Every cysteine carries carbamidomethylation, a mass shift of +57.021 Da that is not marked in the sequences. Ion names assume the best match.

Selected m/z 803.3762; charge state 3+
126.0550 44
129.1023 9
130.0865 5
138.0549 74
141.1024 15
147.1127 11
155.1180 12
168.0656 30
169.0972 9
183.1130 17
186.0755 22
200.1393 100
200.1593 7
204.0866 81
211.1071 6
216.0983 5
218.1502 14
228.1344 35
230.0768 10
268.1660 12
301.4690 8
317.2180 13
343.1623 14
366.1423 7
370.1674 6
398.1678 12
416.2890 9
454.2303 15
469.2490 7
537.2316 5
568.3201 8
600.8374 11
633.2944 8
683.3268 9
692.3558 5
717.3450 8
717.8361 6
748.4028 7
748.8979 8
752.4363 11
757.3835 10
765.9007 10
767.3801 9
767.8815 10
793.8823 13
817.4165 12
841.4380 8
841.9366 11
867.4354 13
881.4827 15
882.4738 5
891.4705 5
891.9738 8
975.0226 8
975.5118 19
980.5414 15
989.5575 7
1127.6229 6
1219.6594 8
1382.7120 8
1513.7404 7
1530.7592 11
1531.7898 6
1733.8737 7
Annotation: 147.1127 y1, 218.1502 y2, 469.2490 y4, 568.3201 y5, 752.4363 y7, 881.4827 y8, 980.5414 y9, 1127.6229 y10, 216.0983 b2, 129.1023 y1-H2O, 130.0865 y1-NH3, 200.1393 y2-H2O, 633.2944 b6-NH3, 138.0549 ox HexNAc fragment, 168.0656 ox HexNAc-2H2O, 186.0755 ox HexNAc-H2O, 204.0866 ox HexNAc, 366.1423 ox HexHexNAc, 765.9007 Y0(2+), 867.4354 Y1(2+), 1733.8737 Y1
Sequence: TNSTFVEALVNHAK, glycosylated (about 876 Da of glycan, composition uncertain), taking the precursor as the M+1 isotope peak
Est. probability: 90%
Neutral mass: 2407.107 Da

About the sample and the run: The sample comes from Sus scrofa domesticus. Digestion protease: trypsin. Instrument: Q Exactive HF, HCD.